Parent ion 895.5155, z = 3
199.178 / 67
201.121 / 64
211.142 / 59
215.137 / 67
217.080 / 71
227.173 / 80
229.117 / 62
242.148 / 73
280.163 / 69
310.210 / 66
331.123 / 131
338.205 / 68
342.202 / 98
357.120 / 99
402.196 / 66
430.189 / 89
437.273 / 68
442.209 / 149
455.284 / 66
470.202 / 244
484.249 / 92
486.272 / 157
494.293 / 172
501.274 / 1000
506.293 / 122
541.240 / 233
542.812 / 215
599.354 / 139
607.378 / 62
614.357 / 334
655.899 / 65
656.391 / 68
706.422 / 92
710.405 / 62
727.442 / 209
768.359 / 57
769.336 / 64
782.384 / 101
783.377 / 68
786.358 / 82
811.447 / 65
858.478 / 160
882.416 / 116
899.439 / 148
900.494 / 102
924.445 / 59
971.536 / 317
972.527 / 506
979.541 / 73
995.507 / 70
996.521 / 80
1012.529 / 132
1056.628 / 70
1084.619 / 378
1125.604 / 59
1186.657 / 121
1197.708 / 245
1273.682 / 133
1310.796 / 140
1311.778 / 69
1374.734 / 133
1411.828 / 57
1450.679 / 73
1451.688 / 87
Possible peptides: {"LAANRVFGAAILLTSTLNMLIPSAAR": 0.90}
Modified residues: none
Intensity explained: 60%
Bonds covered: 12 of 25
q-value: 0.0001
Source protein: Vesicular glutamate transporter 2 (Slc17a6, Q8BLE7)
Precursor neutral mass: 2683.525 Da
Residues whose order the peaks leave open: L1-A9, T16-L17, P22-R26
Peaks accounted for: {"199.178": "int(IL-CO)", "211.142": "int(IP)", "215.137": "int(LT)", "227.173": "int(IL)", "484.249": "y5-NH3+", "486.272": "b10++", "501.274": "y5+", "542.812": "b11++", "599.354": "b12++", "614.357": "y6+", "655.899": "b13++", "706.422": "b14++", "710.405": "y7-NH3+", "727.442": "y7+", "811.447": "b8-H2O+", "858.478": "y8+", "900.494": "b9+", "971.536": "b10+", "972.527": "y9+", "979.541": "b19++", "1056.628": "a11+", "1084.619": "b11+", "1186.657": "y11+", "1197.708": "b12+", "1273.682": "y12+", "1310.796": "b13+", "1374.734": "y13+", "1411.828": "b14+"}

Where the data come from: Source organism: Mus musculus. The sample: genotype: wild type. Protease for the digest: trypsin. Tandem mass spectra were obtained on Q Exactive Plus by means of HCD fragmentation.